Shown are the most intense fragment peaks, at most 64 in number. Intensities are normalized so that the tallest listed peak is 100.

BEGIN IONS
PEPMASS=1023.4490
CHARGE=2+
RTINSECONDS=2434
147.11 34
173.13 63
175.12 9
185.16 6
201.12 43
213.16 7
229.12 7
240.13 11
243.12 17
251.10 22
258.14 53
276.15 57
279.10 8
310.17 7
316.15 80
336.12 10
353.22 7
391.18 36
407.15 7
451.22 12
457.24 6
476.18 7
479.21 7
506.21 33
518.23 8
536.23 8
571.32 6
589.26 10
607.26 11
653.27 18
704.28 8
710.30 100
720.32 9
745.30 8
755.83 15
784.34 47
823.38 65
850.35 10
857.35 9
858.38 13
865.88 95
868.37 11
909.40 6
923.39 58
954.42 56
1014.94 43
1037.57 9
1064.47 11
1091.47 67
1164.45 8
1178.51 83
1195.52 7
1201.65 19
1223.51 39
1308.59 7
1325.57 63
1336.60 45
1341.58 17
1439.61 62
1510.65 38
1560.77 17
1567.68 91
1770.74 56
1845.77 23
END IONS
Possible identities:
1) SLDYGANFSHMLGFDDEK [0.99]
Mods: none
Elemental formula: C90H128N22O31S
Calculated monoisotopic mass: 2044.8837 Da
Mass error: -0.1 ppm
Bond coverage: 16 of 17
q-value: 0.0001
Observed mass: 2044.883 Da
Order not fixed by the main ion series: S1-L2
What each peak is:
y1 147.11
a2 173.13
b2 201.12
int LD 229.12
int DY-CO 251.10
y2-H2O 258.14
y2 276.15
int DY 279.10
b3 316.15
int DYG 336.12
y3 391.18
int DYGA 407.15
a4 451.22
b4 479.21
y4 506.21
b5-H2O 518.23
b5 536.23
b6-H2O 589.26
b6 607.26
y5 653.27
b7-NH3 704.28
y6 710.30
y12 2+ 720.32
y13 2+ 755.83
y14 2+ 784.34
y7 823.38
y15-NH3 2+ 857.35
y15 2+ 865.88
b8 868.37
y16 2+ 923.39
y8 954.42
prec-NH3 2+ 1014.94
y9 1091.47
y10 1178.51
a11 1195.52
b11 1223.51
y11 1325.57
b12 1336.60
y12 1439.61
y13 1510.65
y14 1567.68
b16 1770.74
y16 1845.77

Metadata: Sample: Arabidopsis thaliana. The study asks how the disordered TPLATE complex subunits AtEH1 and AtEH2 drive biomolecular condensation during clathrin-mediated endocytosis in plants. Proximity labelling with AtEH1 fused to TurboID in Arabidopsis cell suspension cultures identified proximal proteins, compared against a large set of TurboID experiments with unrelated baits. The protease here was trypsin. These spectra were measured on Q Exactive.